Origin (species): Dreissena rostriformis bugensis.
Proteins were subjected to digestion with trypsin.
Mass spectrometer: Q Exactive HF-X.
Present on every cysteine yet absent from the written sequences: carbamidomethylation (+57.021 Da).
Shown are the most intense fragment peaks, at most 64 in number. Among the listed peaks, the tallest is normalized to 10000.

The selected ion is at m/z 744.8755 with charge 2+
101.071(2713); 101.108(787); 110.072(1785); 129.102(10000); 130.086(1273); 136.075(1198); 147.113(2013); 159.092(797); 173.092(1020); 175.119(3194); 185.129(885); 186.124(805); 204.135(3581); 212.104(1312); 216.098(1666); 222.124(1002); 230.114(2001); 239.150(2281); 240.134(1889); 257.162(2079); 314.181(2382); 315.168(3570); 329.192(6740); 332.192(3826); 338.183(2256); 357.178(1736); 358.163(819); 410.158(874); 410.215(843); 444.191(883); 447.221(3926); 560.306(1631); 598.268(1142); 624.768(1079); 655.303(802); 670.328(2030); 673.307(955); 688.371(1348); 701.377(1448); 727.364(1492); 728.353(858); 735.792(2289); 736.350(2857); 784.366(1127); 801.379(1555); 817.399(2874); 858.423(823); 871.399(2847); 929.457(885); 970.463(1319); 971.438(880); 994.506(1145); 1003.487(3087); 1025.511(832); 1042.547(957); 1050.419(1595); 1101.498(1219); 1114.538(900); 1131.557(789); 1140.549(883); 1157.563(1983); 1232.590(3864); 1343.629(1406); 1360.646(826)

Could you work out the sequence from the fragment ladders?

Precursor at m/z 744.8755 and 2+, hence neutral mass 1487.736 Da.

From a start of water plus a proton (19.018), the y ions read from the C-terminal end:
y1 147.113: +128.095 = K
y2 204.135: +57.022 = G
y3 332.192: +128.057 = Q
y4 447.221: +115.029 = D
y5 560.306: +113.085 = L/I
y6 688.371: +128.065 = Q
y7 817.399: +129.028 = E
y8 1003.487: +186.088 = W
y9 1131.557: +128.070 = Q
y10 1232.590: +101.033 = T
y11 1360.646: +128.056 = Q
Going from the last y ion to the whole peptide (MH+): 128.10 = K

b ions, from the N-terminus, starting at a proton (1.007):
b2 257.162: +256.155 = a gap that fits K + Q (order open)
b(n) 801.379: +544.217 = residues left unassigned
b(n) 929.457: +128.078 = Q
b(n) 1042.547: +113.090 = L/I
b(n) 1157.563: +115.016 = D
What is left from the last b ion to MH+ less water: 313.17 = residues left unassigned

The peptide matched here is KQTQWEQLDQGK; its mass is calculated as 1487.737 Da. Note that the steps do not separate L from I.

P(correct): 99%
Explained peaks:
| m/z | ion |
|---|---|
| 101.071 | immonium Q |
| 101.108 | a1 |
| 129.102 | y1-H2O |
| 130.086 | y1-NH3 |
| 147.113 | y1 |
| 159.092 | immonium W |
| 186.124 | y2-H2O |
| 204.135 | y2 |
| 212.104 | internal QT-H2O |
| 230.114 | internal QT |
| 239.150 | b2-H2O |
| 240.134 | b2-NH3 |
| 257.162 | b2 |
| 314.181 | y3-H2O |
| 315.168 | y3-NH3 |
| 332.192 | y3 |
| 357.178 | internal QLD |
| 444.191 | internal QWE |
| 447.221 | y4 |
| 560.306 | y5 |
| 688.371 | y6 |
| 736.350 | precursor-NH3^2 |
| 784.366 | b6-NH3 |
| 801.379 | b6 |
| 817.399 | y7 |
| 929.457 | b7 |
| 1003.487 | y8 |
| 1025.511 | b8-NH3 |
| 1042.547 | b8 |
| 1114.538 | y9-NH3 |
| 1131.557 | y9 |
| 1140.549 | b9-NH3 |
| 1157.563 | b9 |
| 1232.590 | y10 |
| 1343.629 | y11-NH3 |
| 1360.646 | y11 |